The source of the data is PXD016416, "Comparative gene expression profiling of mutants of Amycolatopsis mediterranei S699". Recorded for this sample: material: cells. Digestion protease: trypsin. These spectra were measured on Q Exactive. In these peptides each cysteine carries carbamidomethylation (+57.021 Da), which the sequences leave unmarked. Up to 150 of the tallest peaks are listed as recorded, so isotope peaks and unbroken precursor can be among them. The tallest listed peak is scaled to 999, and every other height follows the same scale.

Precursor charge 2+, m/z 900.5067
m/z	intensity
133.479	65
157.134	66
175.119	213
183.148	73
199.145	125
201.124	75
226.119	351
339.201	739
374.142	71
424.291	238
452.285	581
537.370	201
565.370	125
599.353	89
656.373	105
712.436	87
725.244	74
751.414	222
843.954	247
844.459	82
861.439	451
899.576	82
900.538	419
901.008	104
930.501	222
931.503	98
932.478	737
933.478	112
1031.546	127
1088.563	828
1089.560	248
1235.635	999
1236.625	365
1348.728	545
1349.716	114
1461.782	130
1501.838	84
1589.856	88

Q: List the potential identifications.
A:
1) IPQLLFGVAGLSAAETGR (firm)

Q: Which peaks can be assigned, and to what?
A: 1235.635 -> y13; 1088.563 -> y12; 339.201 -> b3; 932.478 -> y10; 452.285 -> b4; 1348.728 -> y14; 861.439 -> y9; 226.119 -> int(PQ); 1089.560 -> y12 13C; 843.954 -> y17(2+); 424.291 -> a4; 175.119 -> y1; 537.370 -> a5; 1031.546 -> y11; 565.370 -> b5; 933.478 -> y10 13C; 656.373 -> int(PQLLFG); 599.353 -> int(PQLLF); 1589.856 -> y16; 712.436 -> b6; 844.459 -> y17(2+) 13C; 201.124 -> int(LS); 183.148 -> a2

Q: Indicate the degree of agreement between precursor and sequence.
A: With a calculated m/z of 900.5043, the error comes to +2.6 ppm.

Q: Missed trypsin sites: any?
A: Zero.

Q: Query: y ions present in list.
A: y1, y9, y10, y11, y12, y13, y14, y16 and y17.

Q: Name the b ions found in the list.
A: b3, b4, b5 and b6.